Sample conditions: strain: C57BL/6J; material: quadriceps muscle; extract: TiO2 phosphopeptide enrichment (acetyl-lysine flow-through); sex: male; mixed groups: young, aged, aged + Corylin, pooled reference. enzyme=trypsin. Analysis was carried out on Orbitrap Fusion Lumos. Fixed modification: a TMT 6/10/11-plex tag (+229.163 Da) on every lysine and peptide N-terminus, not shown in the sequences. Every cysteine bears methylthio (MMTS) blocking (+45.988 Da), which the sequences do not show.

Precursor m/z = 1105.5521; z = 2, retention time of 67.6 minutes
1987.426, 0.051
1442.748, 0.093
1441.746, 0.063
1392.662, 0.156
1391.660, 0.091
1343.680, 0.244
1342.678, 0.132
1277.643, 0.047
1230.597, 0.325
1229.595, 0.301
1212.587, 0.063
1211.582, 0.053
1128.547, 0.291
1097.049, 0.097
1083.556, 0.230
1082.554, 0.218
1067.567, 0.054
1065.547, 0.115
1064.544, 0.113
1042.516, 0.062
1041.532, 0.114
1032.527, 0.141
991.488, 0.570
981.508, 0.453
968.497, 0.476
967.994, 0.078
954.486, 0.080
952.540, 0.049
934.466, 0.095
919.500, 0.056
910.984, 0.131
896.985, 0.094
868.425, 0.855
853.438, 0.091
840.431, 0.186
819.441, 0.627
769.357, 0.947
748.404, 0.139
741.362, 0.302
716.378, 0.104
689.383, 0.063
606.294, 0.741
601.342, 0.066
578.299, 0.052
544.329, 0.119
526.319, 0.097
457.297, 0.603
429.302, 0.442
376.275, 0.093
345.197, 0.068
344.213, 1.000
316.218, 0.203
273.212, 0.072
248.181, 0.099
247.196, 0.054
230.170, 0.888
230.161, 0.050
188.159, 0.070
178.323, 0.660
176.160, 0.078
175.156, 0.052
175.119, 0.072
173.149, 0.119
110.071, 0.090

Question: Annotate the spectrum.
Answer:
| m/z | ion |
|---|---|
| 110.07 | H immonium |
| 230.17 | intact tag |
| 316.22 | a1 |
| 344.21 | b1 |
| 429.30 | a2 |
| 457.30 | b2 |
| 544.33 | int DAK |
| 578.30 | a3 |
| 606.29 | b3 |
| 741.36 | a4 |
| 748.40 | y4 |
| 769.36 | b4 |
| 819.44 | y5 |
| 840.43 | a5 |
| 868.43 | b5 |
| 934.47 | y6 |
| 967.99 | b13++ |
| 981.51 | b6 |
| 991.49 | y7 |
| 1064.54 | b7-H2O |
| 1065.55 | b7-H2O isotope |
| 1082.55 | b7 |
| 1083.56 | b7 isotope |
| 1128.55 | y8 |
| 1211.58 | y9-H2O |
| 1212.59 | y9-H2O isotope |
| 1229.60 | y9 |
| 1230.60 | y9 isotope |
| 1342.68 | y10 |
| 1391.66 | b10 |
| 1441.75 | y11 |
| 1442.75 | y11 isotope |

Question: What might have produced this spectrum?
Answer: NICYVITHGDAKDQE, high

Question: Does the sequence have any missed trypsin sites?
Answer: 1, located after K12.

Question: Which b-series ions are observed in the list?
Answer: b1, b2, b3, b4, b5, b6, b7, b10 and b13.

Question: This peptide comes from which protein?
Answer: Myosin regulatory light chain 11 (Myl11, P97457), residues 155 to 169; it is shared, with other genes numbering 1.

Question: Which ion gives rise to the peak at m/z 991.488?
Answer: m/z 991.488 is y7: the last 7 residues (GDAKDQE), charge 1+.